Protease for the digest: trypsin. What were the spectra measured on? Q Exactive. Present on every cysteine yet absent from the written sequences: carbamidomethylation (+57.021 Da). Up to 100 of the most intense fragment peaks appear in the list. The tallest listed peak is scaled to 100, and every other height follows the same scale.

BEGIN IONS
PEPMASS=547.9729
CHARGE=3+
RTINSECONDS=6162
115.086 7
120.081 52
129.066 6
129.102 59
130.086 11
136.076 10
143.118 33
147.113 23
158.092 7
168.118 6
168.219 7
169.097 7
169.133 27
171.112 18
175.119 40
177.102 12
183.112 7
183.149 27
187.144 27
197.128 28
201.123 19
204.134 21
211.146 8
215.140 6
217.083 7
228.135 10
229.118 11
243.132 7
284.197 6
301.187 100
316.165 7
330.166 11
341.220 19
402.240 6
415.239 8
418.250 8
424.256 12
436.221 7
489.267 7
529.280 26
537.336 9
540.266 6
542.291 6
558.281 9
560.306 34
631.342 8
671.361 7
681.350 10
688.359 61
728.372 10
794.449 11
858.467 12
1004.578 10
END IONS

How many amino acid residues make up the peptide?
Residue count: 17.

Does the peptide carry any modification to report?
No, none.

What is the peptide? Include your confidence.
LDISELLGLGAASTPGK
ID confidence: 0.99
Next best: none found

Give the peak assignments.
301.187 is y3; 688.359 is y8; 129.102 is y1-H2O; 560.306 is y6; 147.113 is y1; 204.134 is y2; 201.123 is a2; 341.220 is internal LGLG; 858.467 is y10; 330.166 is internal ISE; 130.086 is y1-NH3; 229.118 is b2; 228.135 is internal GLG; 558.281 is b5; 631.342 is y7; 489.267 is y5; 671.361 is b6; 540.266 is b5-H2O; 284.197 is internal LLG

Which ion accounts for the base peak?
The m/z 301.187 peak is y3, meaning the last 3 residues (PGK), charge 1+.

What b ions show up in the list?
b2, b5 and b6.

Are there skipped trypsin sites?
Missed cleavages: none.

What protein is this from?
Helicase HerA central domain-containing protein (MXAN_1591, Q1DBY0), residues 967 to 983.